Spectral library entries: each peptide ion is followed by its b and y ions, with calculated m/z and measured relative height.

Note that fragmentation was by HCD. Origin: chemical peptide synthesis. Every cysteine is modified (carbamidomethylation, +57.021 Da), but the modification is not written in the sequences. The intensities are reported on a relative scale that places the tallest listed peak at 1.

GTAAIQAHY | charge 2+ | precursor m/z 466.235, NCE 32
159.076;0.330 = b2
182.081;0.150 = y1
230.114;0.140 = b3
301.151;0.170 = b4
316.164;0.190 = y5^2
319.140;1.000 = y2
390.177;0.420 = y3
518.236;0.470 = y4
631.320;0.770 = y5
702.357;0.610 = y6
773.394;0.580 = y7

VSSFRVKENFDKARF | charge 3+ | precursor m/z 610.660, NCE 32
166.086;0.160 = y1
187.108;0.130 = b2
392.211;0.030 = y6^2
393.224;0.080 = y3
449.233;0.090 = y7^2
467.261;0.050 = b8^2
521.319;0.250 = y4
524.283;0.050 = b9^2
577.309;0.040 = b5
636.346;0.200 = y5
655.330;0.080 = b11^2
705.386;0.060 = y11^2
719.378;0.040 = b12^2
778.920;0.070 = y12^2
783.415;0.110 = y6
804.473;0.070 = b7
822.436;0.480 = y13^2
865.952;1.000 = y14^2
897.458;0.060 = y7
933.515;0.080 = b8
1026.500;0.050 = y8

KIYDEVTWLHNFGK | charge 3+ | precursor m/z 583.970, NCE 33
147.113;0.154 = y1
204.134;0.262 = y2
233.126;0.031 = y4^2
242.186;0.108 = b2
301.656;0.231 = y5^2
351.203;0.185 = y3
358.198;0.108 = y6^2
405.250;0.046 = b3
451.238;0.092 = y7^2
465.246;0.477 = y4
501.761;0.123 = y8^2
520.277;0.123 = b4
551.296;0.123 = y9^2
574.803;0.046 = b9^2
602.305;1.000 = y5
615.817;0.077 = y10^2
643.332;0.031 = b10^2
649.319;0.246 = b5
673.330;0.123 = y11^2
700.354;0.077 = b11^2
715.389;0.585 = y6
748.388;0.200 = b6
754.862;0.246 = y12^2
802.399;0.031 = b13^2
811.404;0.108 = y13^2
849.435;0.231 = b7
901.468;0.431 = y7
1002.516;0.539 = y8
1035.515;0.108 = b8
1101.584;0.092 = y9
1148.599;0.046 = b9
1230.627;0.046 = y10
1345.654;0.077 = y11

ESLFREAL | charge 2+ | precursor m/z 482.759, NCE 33
132.102;0.460 = y1
203.139;0.090 = y2
217.082;0.080 = b2
374.721;0.030 = y6^2
488.283;0.430 = y4
633.336;0.040 = b5
635.351;1.000 = y5
748.435;0.430 = y6
762.378;0.040 = b6
833.415;0.050 = b7
835.467;0.140 = y7

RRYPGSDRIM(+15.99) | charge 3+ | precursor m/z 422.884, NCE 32
157.108;0.319 = b2^2
166.053;0.406 = y1
238.640;0.203 = b3^2
313.210;0.116 = b2
416.707;1.000 = b7^2
435.238;0.159 = y3
494.757;0.145 = b8^2
550.265;0.188 = y4
551.299;0.290 = b9^2
637.297;0.362 = y5
694.319;0.362 = y6
791.372;0.203 = y7
954.435;0.087 = y8

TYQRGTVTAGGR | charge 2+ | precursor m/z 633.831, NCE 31
175.119;0.407 = y1
265.118;0.222 = b2
289.162;0.148 = y3
360.199;0.167 = y4
393.177;0.093 = b3
437.746;0.111 = y9^2
461.247;0.296 = y5
501.776;0.148 = y10^2
549.278;0.407 = b4
560.315;0.204 = y6
583.307;0.167 = y11^2
606.299;0.037 = b5
661.363;0.130 = y7
707.347;0.074 = b6
718.384;1.000 = y8
806.416;0.259 = b7
907.463;0.185 = b8
978.500;0.315 = b9
1035.522;0.111 = b10
1092.543;0.370 = b11

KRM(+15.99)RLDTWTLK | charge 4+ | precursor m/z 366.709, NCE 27
147.113;0.806 = y1
181.126;0.075 = y3^2
260.197;0.418 = y2
272.822;0.075 = b6^3
274.166;0.030 = y4^2
294.674;0.015 = b4^2
306.504;0.030 = b7^3
361.245;1.000 = y3
368.531;0.149 = b8^3
408.729;0.388 = b6^2
459.253;0.328 = b7^2
547.324;0.060 = y4
552.293;0.149 = b8^2
602.816;0.075 = b9^2
648.372;0.045 = y5

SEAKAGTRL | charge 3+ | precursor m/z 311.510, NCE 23
217.082;0.160 = b2
288.119;0.010 = b3
288.203;0.020 = y2
323.206;0.220 = y6^2
358.724;0.690 = y7^2
389.251;0.050 = y3
423.246;0.250 = y8^2
446.272;0.330 = y4
517.309;1.000 = y5
645.404;0.060 = y6

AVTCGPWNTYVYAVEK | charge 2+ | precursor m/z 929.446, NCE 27
147.113;0.080 = y1
171.113;0.230 = b2
272.160;0.200 = b3
276.155;0.270 = y2
375.224;0.200 = y3
432.191;0.060 = b4
446.261;0.250 = y4
489.213;0.090 = b5
609.324;0.480 = y5
685.343;0.450 = y11^2
708.393;0.210 = y6
713.854;0.200 = y12^2
793.869;0.420 = y13^2
844.393;0.630 = y14^2
871.456;0.290 = y7
972.504;0.380 = y8
987.435;0.050 = b9
1086.547;0.390 = y9
1272.626;0.100 = y10
1369.679;0.770 = y11
1426.700;1.000 = y12
1586.731;0.170 = y13
1687.778;0.150 = y14

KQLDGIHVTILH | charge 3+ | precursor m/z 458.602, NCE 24
156.077;1.000 = y1
242.150;0.019 = y4^2
257.161;0.038 = b2
269.161;0.170 = y2
360.214;0.472 = y6^2
370.245;0.019 = b3
382.245;0.038 = y3
396.722;0.717 = b7^2
445.266;0.434 = y8^2
446.256;0.245 = b8^2
483.293;0.377 = y4
485.272;0.189 = b4
496.780;0.283 = b9^2
502.780;0.132 = y9^2
542.293;0.057 = b5
553.322;0.283 = b10^2
559.322;0.547 = y10^2
582.361;0.396 = y5
609.864;0.302 = b11^2
623.351;0.490 = y11^2
655.377;0.264 = b6
719.420;0.094 = y6
792.436;0.038 = b7
1004.552;0.019 = y9

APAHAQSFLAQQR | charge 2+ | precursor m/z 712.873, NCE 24
169.097;0.080 = b2
175.119;0.120 = y1
303.178;0.060 = y2
377.193;0.400 = b4
431.236;0.090 = y3
448.230;0.330 = b5
502.273;0.180 = y4
576.289;0.150 = b6
593.310;1.000 = y10^2
615.357;0.110 = y5
628.828;0.390 = y11^2
663.321;0.080 = b7
677.355;0.590 = y12^2
762.426;0.150 = y6
810.389;0.090 = b8
849.458;0.260 = y7
923.473;0.170 = b9
977.516;0.410 = y8
994.510;0.080 = b10
1048.553;0.620 = y9
1122.569;0.040 = b11
1185.612;0.110 = y10
1250.628;0.070 = b12
1256.649;0.140 = y11

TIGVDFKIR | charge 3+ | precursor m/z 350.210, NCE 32
175.119;0.240 = y1
208.653;0.020 = y3^2
215.139;0.050 = b2
272.160;0.010 = b3
282.187;0.200 = y4^2
288.203;0.310 = y2
339.700;0.140 = y5^2
389.235;0.060 = y6^2
416.298;0.430 = y3
417.745;0.160 = y7^2
474.287;0.010 = y8^2
563.366;0.610 = y4
678.393;1.000 = y5
777.462;0.030 = y6
834.483;0.140 = y7

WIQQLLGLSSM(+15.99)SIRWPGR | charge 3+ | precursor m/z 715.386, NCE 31
175.119;0.100 = y1
300.171;0.220 = b2
329.193;0.070 = y3
428.229;0.130 = b3
515.273;0.040 = y4
556.288;0.090 = b4
596.798;0.110 = y10^2
653.340;0.130 = y11^2
669.372;0.070 = b5
681.851;0.940 = y12^2
738.393;0.720 = y13^2
794.935;0.470 = y14^2
858.964;0.660 = y15^2
922.994;1.000 = y16^2
979.536;0.230 = y17^2

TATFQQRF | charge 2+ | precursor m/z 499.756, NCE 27
166.086;0.060 = y1
173.092;0.460 = b2
274.140;0.130 = b3
289.656;0.020 = y4^2
322.187;0.060 = y2
363.190;0.080 = y5^2
413.714;0.160 = y6^2
417.217;0.040 = b7^2
421.208;0.010 = b4
449.233;0.020 = y7^2
450.246;0.230 = y3
549.267;0.010 = b5
578.305;0.600 = y4
725.373;0.520 = y5
826.421;1.000 = y6
833.426;0.020 = b7
897.458;0.080 = y7